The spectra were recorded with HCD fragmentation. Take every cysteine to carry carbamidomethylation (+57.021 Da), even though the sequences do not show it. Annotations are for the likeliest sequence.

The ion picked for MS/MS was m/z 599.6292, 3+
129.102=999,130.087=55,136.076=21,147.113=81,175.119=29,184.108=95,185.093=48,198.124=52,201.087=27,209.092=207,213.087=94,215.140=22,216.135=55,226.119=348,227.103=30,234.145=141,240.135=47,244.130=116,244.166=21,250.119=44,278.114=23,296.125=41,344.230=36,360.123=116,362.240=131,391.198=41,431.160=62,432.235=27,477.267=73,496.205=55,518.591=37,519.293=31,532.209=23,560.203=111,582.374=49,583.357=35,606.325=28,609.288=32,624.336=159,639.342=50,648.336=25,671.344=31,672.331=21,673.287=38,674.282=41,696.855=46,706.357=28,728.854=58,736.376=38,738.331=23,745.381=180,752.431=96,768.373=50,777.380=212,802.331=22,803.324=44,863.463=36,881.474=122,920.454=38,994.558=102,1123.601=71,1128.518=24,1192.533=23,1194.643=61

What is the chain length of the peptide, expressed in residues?
Its length is 15 residues.

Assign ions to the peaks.
147.113 = y1 +K, 234.145 = y2 +S, 362.240 = y3 +K, 477.267 = y4 +D, 624.336 = y5 +F, 752.431 = y6 +K, 881.474 = y7 +E, 994.558 = y8 +I, 1123.601 = y9 +E, 1194.643 = y10 +A, 671.344 = y11^2 +M(+15.99), 728.854 = y12^2 +D, 777.380 = y13^2 +P, 518.591 = y13^3, 244.130 = b2 +DK, 674.282 = b6, 803.324 = b7 +E, 129.102 = y1-H2O, 130.087 = y1-NH3, 344.230 = y3-H2O, 606.325 = y5-H2O, 863.463 = y7-H2O, 432.235 = y7-H2O^2, 639.342 = y11-CH4SO^2, 696.855 = y12-CH4SO^2, 745.381 = y13-CH4SO^2, 768.373 = y13-H2O^2, 226.119 = b2-H2O, 227.103 = b2-NH3, 216.135 = a2, 185.093 = internal-PD-CO, 201.087 = internal-AE, 213.087 = internal-PD, 360.123 = internal-PDM(+15.99), 391.198 = internal-KFD, 431.160 = internal-PDM(+15.99)A, 519.293 = internal-KFDK, 560.203 = internal-PDM(+15.99)AE, 673.287 = internal-PDM(+15.99)AEI

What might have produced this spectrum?
  DKPDM(+15.99)AEIEKFDKSK [almost certain]